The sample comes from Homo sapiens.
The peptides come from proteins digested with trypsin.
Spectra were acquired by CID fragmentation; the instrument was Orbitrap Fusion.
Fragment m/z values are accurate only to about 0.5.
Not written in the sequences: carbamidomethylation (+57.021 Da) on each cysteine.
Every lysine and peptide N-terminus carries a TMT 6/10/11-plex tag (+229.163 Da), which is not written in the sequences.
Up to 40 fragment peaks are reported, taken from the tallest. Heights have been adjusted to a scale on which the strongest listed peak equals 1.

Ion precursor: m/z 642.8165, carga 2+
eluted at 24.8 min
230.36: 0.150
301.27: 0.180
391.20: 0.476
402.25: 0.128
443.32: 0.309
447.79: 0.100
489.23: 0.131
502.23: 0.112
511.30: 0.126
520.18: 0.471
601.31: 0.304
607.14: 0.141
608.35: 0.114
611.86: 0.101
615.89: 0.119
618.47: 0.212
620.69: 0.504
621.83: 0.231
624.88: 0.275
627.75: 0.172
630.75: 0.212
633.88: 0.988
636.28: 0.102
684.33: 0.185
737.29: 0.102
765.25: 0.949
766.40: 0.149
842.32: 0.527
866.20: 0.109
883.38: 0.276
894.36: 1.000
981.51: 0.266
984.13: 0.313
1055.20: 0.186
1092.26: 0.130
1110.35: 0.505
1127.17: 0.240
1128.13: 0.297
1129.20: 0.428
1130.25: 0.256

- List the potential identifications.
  {"ATSFEESER": 0.99}

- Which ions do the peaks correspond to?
  y3 = 391.20 | y4 = 520.18 | y7 = 883.38 | y8 = 984.13 | b1 = 301.27 | b2 = 402.25 | b3 = 489.23 | b4 = 636.28 | b5 = 765.25 | b6 = 894.36 | b7 = 981.51 | b8 = 1110.35 | y4-H2O = 502.23 | prec-H2O(2+) = 633.88 | b5 13C = 766.40

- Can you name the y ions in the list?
  y3, y4, y7 and y8.

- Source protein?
  Rho GTPase-activating protein 29 (ARHGAP29, Q52LW3), residues 947 to 955.

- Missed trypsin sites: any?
  None were missed.